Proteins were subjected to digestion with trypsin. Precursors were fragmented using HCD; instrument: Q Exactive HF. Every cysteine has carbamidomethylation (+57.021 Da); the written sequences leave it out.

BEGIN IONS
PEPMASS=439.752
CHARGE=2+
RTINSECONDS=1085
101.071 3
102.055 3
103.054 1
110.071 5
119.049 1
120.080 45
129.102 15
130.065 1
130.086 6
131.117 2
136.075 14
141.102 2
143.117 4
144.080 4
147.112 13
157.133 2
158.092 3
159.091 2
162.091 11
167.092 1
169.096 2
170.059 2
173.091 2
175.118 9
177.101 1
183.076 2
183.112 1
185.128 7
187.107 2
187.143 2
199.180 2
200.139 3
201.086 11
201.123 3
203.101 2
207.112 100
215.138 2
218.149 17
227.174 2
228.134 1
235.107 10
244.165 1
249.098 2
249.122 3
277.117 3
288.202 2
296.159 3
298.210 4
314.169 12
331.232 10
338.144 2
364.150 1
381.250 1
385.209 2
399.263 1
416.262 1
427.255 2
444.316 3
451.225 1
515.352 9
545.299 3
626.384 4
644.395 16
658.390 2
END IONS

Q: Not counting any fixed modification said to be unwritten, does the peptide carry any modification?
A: Negative.

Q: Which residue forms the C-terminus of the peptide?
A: Lysine, symbol K.

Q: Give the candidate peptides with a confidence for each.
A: SFEALLAK (firm)

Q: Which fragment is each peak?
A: 147.11 y1 +K | 218.15 y2 +A | 331.23 y3 +L | 444.32 y4 +L | 515.35 y5 +A | 644.40 y6 +E | 235.11 b2 +SF | 364.15 b3 +E | 129.10 y1-H2O | 130.09 y1-NH3 | 200.14 y2-H2O | 201.12 y2-NH3 | 626.38 y6-H2O | 207.11 a2 | 157.13 AL-CO internal | 173.09 EA-CO internal | 183.08 EA-H2O internal | 185.13 AL internal | 199.18 LL-CO internal | 201.09 EA internal | 227.17 LL internal | 249.12 FE-CO internal | 277.12 FE internal | 296.16 EAL-H2O internal | 298.21 ALL internal | 314.17 EAL internal | 427.26 EALL internal | 102.06 immonium E | 120.08 immonium F